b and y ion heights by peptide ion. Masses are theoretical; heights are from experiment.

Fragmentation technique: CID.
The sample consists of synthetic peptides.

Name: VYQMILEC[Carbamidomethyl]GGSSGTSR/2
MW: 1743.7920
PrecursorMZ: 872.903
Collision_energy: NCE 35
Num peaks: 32
262.151 2 y2
263.139 1 b2
354.667 1 y8(2+)
363.199 5 y3
391.198 16 b3
420.220 16 y4
507.252 30 y5
522.238 18 b4
555.746 2 y11(2+)
594.284 24 y6
612.288 1 y12(2+)
635.322 47 b5
651.306 27 y7
708.327 63 y8
741.837 30 y14(2+)
748.406 50 b6
823.369 4 y15(2+)
868.358 9 y9
877.449 6 b7
997.400 100 y10
1037.479 40 b8
1094.501 21 b9
1110.484 95 y11
1151.522 24 b10
1223.568 28 y12
1238.554 23 b11
1325.586 12 b12
1354.609 19 y13
1382.608 6 b13
1482.667 3 y14
1483.656 15 b14
1570.688 6 b15

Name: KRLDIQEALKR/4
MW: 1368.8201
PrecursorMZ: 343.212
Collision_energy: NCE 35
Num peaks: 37
101.743 1 y2(3+)
133.434 1 b3(3+)
139.438 1 y3(3+)
143.105 1 b2(2+)
163.117 1 y4(3+)
171.776 1 b4(3+)
206.131 1 y5(3+)
209.471 12 b5(3+)
248.817 100 y6(3+)
285.203 1 b2
286.512 8 y7(3+)
295.171 1 b7(3+)
303.214 33 y2
308.692 5 y5(2+)
313.703 16 b5(2+)
318.850 1 b8(3+)
377.732 2 b6(2+)
398.287 1 b3
414.582 76 y10(3+)
416.298 30 y3
429.264 80 y7(2+)
442.253 13 b7(2+)
486.777 10 y8(2+)
487.335 20 y4
513.314 1 b4
534.314 1 b9(2+)
543.319 21 y9(2+)
598.362 1 b10(2+)
616.378 11 y5
621.370 1 y10(2+)
626.398 3 b5
744.436 1 y6
754.457 1 b6
857.520 1 y7
954.537 1 b8
972.547 1 y8
1085.631 1 y9

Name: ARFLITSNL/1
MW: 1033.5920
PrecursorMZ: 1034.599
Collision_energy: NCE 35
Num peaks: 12
333.177 2 y3
375.214 7 b3
434.225 6 y4
488.298 14 b4
547.309 5 y5
601.382 20 b5
660.393 2 y6
702.430 13 b6
789.462 22 b7
807.461 22 y7
903.505 100 b8
963.562 5 y8

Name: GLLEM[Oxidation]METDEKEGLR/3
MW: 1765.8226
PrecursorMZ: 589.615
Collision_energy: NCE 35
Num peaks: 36
171.113 1 b2
173.116 1 y3(2+)
175.119 1 y1
284.197 5 b3
288.203 1 y2
301.685 1 y5(2+)
345.224 2 y3
366.206 5 y6(2+)
413.239 2 b4
423.719 5 y7(2+)
474.243 12 y8(2+)
474.267 12 y4
538.765 6 y9(2+)
560.275 4 b5
602.362 1 y5
604.285 13 y10(2+)
647.289 3 b11(2+)
677.802 41 y11(2+)
691.315 1 b6
711.810 1 b12(2+)
731.405 2 y6
740.321 1 b13(2+)
742.324 91 y12(2+)
796.863 1 b14(2+)
798.866 100 y13(2+)
820.358 3 b7
846.432 1 y7
855.408 1 y14(2+)
921.406 1 b8
947.479 1 y8
1036.433 2 b9
1076.522 1 y9
1165.475 1 b10
1207.562 1 y10
1293.570 1 b11
1422.613 1 b12

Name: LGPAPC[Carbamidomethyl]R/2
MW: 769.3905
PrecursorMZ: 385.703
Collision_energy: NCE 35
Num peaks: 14
171.113 2 b2
175.119 1 y1
252.123 1 y4(2+)
268.166 1 b3
300.650 100 y5(2+)
329.160 7 y6(2+)
335.150 1 y2
339.203 7 b4
432.202 16 y3
436.255 1 b5
503.239 2 y4
596.286 1 b6
600.292 5 y5
657.314 3 y6

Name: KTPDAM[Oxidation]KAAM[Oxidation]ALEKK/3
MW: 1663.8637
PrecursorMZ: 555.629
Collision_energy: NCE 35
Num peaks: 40
230.150 4 b2
257.137 1 b5(2+)
259.171 1 y4(2+)
275.208 7 y2
327.203 1 b3
330.655 1 b6(2+)
368.207 1 y6(2+)
404.250 1 y3
430.221 1 b8(2+)
439.244 2 y8(2+)
442.230 3 b4
465.739 1 b9(2+)
503.292 2 y9(2+)
513.267 11 b5
517.334 2 y4
539.257 4 b10(2+)
574.776 1 b11(2+)
588.372 1 y5
612.328 10 y11(2+)
631.318 2 b12(2+)
660.302 2 b6
669.841 3 y12(2+)
695.839 11 b13(2+)
718.368 100 y13(2+)
735.407 1 y6
759.886 27 b14(2+)
768.892 49 y14(2+)
788.397 2 b7
806.444 2 y7
859.434 1 b8
877.481 2 y8
930.471 1 b9
1005.576 1 y9
1077.507 1 b10
1148.544 1 b11
1152.612 1 y10
1223.649 1 y11
1261.628 1 b12
1338.676 1 y12
1390.671 1 b13

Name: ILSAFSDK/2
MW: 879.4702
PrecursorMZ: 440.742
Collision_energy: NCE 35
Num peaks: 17
147.113 1 y1
227.175 28 b2
248.624 1 y4(2+)
262.140 1 y2
284.142 1 y5(2+)
314.207 2 b3
327.658 1 y6(2+)
349.172 1 y3
384.200 1 y7(2+)
385.245 1 b4
496.240 4 y4
532.313 1 b5
567.277 4 y5
619.345 1 b6
654.309 100 y6
734.372 1 b7
767.393 5 y7